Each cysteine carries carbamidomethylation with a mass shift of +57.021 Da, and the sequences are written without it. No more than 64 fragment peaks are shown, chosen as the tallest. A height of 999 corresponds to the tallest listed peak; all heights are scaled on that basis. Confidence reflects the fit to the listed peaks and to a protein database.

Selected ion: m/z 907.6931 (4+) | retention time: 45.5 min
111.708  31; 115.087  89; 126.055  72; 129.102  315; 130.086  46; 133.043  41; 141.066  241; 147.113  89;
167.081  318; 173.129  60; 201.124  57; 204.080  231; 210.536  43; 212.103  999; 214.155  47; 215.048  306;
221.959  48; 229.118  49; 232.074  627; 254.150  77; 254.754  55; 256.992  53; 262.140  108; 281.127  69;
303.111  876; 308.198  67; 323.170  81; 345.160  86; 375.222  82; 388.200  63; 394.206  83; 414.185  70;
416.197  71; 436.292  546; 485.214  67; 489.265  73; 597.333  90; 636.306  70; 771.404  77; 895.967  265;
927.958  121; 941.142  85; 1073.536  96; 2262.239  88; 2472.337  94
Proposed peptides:
1. ACALSIEESCRPGDKVPPIKPNAGEESVM(+15.99)NLDK 0.90
Modifications: oxidation on M29
Molecular formula: C151H251N43O54S3
Error: +1.5 ppm
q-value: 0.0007
Organism: Homo sapiens
Ion assignments: y1 (147.113), y2 (262.140), y3 (375.222), y4 (489.265), y5 (636.306), y17 2+ (927.958), b2 (232.074), b3 (303.111), b4 (416.197), y1-H2O (129.102), y1-NH3 (130.086), y17-CH4SO 2+ (895.967), b5-H2O (485.214), a2 (204.080), a4 (388.200), internal PPI (308.198), internal CAL (345.160), internal PPIK (436.292), immonium C(cam) (133.043)

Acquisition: Species: Homo sapiens. Digested with trypsin. Acquired on Q Exactive with HCD.